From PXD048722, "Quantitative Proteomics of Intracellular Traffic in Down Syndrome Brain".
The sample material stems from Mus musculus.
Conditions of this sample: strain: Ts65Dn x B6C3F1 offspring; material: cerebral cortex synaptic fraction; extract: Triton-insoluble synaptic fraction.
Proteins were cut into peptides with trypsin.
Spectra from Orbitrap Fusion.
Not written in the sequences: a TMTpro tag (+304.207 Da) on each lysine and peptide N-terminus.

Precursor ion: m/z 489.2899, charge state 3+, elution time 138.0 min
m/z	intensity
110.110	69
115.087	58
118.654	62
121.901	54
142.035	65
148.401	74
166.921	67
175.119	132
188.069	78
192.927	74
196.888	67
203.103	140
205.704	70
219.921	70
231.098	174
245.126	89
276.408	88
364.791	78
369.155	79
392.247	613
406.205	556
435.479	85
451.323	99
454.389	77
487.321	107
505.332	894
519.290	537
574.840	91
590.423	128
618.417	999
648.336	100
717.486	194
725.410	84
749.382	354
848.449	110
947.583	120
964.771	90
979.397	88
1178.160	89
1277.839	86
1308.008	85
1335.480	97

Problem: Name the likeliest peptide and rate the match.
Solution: {"SLLVTELGSSR": 0.99}

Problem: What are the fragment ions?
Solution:
- 175.119: y(1) +R
- 406.205: y(4) +GSS
- 519.290: y(5) +L
- 648.336: y(6) +E
- 749.382: y(7) +T
- 848.449: y(8) +V
- 392.247: b(1) +S
- 505.332: b(2) +L
- 618.417: b(3) +L
- 717.486: b(4) +V
- 947.583: b(6) +TE
- 245.126: y(2)-17
- 487.321: b(2)-18
- 590.423: a(3)
- 203.103: int(TE-28)
- 231.098: int(TE)

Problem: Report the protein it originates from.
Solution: Inositol monophosphatase 1 (Impa1, O55023), residues 157 to 167.